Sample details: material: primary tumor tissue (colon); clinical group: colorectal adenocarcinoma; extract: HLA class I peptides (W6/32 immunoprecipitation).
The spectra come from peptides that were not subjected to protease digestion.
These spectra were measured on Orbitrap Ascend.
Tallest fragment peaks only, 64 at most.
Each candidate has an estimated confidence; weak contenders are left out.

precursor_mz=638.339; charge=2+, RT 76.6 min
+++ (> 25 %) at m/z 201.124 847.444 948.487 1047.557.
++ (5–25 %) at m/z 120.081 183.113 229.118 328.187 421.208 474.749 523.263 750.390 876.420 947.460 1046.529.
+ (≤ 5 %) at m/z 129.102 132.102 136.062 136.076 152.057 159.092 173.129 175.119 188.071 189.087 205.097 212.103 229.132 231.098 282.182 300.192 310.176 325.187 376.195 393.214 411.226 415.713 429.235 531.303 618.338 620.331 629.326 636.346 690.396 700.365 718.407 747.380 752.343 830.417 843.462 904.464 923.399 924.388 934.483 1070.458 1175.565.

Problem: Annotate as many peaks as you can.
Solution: 175.119 [y_1+] | 376.195 [y_3+] | 523.263 [y_4+] | 636.346 [y_5+] | 750.390 [y_6+] | 847.444 [y_7+] | 948.487 [y_8+] | 474.749 [y_8++] | 1047.557 [y_9+] | 229.118 [b_2+] | 328.187 [b_3+] | 429.235 [b_4+] | 618.338 [y_5-H2O+] | 830.417 [y_7-NH3+] | 415.713 [y_7-NH3++] | 310.176 [b_3-H2O+] | 411.226 [b_4-H2O+] | 201.124 [a_2+] | 300.192 [a_3+] | 212.103 [int(PN)] | 325.187 [int(PNI)] | 120.081 [F immonium]

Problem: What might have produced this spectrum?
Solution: EVVTPNIFNSR
Estimated confidence: firm
Another precursor seems to contribute: VEVAEESGRLW, charge 2, m/z 637.82; its peaks: 205.097 [y_1+] | 531.303 [y_4+] | 747.380 [y_6+] | 876.420 [y_7+] | 947.460 [y_8+] | 1046.529 [y_9+] | 1175.565 [y_10+]